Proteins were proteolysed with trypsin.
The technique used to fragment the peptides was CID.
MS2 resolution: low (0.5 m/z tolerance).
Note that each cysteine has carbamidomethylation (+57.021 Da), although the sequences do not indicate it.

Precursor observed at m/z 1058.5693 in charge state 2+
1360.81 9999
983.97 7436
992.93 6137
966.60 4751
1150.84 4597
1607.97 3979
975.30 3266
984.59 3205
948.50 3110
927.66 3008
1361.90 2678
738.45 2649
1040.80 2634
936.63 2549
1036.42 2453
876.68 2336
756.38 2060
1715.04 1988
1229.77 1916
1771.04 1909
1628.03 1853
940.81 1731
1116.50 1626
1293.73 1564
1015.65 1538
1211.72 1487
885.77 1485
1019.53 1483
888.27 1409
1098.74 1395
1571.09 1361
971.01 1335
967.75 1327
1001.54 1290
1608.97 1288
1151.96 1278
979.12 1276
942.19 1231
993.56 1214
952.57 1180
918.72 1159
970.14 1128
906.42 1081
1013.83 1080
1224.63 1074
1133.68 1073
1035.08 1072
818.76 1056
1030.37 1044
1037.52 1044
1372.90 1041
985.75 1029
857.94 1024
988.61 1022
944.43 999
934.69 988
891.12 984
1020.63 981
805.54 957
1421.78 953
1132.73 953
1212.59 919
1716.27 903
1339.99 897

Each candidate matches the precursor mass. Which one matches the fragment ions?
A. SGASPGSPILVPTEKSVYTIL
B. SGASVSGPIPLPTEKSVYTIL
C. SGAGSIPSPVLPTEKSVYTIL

B, sequence SGASVSGPIPLPTEKSVYTIL. Matched fragment ions of the b and y series: 11 for A, 16 for B and 10 for C.

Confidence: confident
Labelled peaks: b9-H2O+ 738.45; b9+ 756.38; y7-H2O+ or y15-H2O++ 805.54; b11-H2O+ 948.50; y8+ 952.57; b11+ 966.60; b11+ M+1 967.75; y10-H2O+ 1132.73; y10-NH3+ 1133.68; y10+ 1150.84; y10+ M+1 1151.96; b14+ 1293.73; y12+ 1360.81; y12+ M+1 1361.90; b15+ 1421.78; y14+ 1571.09; b17+ 1607.97; b17+ M+1 1608.97; y15+ 1628.03; y16+ 1715.04; b18+ 1771.04